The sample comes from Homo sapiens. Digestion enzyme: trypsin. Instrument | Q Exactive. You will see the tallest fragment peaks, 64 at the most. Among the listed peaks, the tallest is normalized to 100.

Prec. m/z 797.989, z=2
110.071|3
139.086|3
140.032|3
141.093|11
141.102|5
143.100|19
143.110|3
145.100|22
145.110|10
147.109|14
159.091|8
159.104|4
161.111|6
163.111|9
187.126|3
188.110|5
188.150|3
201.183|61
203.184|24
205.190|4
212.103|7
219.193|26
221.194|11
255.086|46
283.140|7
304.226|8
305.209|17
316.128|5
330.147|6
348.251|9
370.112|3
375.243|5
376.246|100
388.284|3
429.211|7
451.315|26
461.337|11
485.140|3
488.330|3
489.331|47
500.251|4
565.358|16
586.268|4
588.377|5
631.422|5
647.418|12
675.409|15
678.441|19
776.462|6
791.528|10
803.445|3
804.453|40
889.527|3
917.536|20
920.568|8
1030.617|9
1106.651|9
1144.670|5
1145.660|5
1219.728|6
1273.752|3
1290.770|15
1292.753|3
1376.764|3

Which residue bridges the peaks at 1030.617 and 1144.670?
That is a gap of 114.053, so it matches asparagine (N) (residue mass 114.043).

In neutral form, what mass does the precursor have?
By the relation M = (m/z − 1.00728) × 2, M is 1593.963 Da.

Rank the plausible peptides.
(+304.21)-ALWEILNK(+304.21)
Probability: 99%

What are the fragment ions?
  376.25 b1
  489.33 b2
  804.45 b4
  451.32 y1
  917.54 b5
  678.44 y3
  305.21 cleaved tag
  565.36 y2
  675.41 b3
  647.42 a3
  461.34 a2
  791.53 y4
  348.25 a1
  1106.65 y6
  1030.62 b6
  920.57 y5
  159.09 immonium W
  429.21 int(LWE)
  1219.73 y7
  776.46 a4
  316.13 int(WE)
  1144.67 b7

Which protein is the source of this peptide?
Collagen alpha-1(XIV) chain (COL14A1, Q05707), residues 1304 to 1311.

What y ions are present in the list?
y1, y2, y3, y4, y5, y6 and y7.

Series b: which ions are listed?
b1, b2, b3, b4, b5, b6 and b7.

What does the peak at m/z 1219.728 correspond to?
Ion: y7. m/z: 1219.728. Corresponds to the last 7 residues (LWEILNK), charge 1+.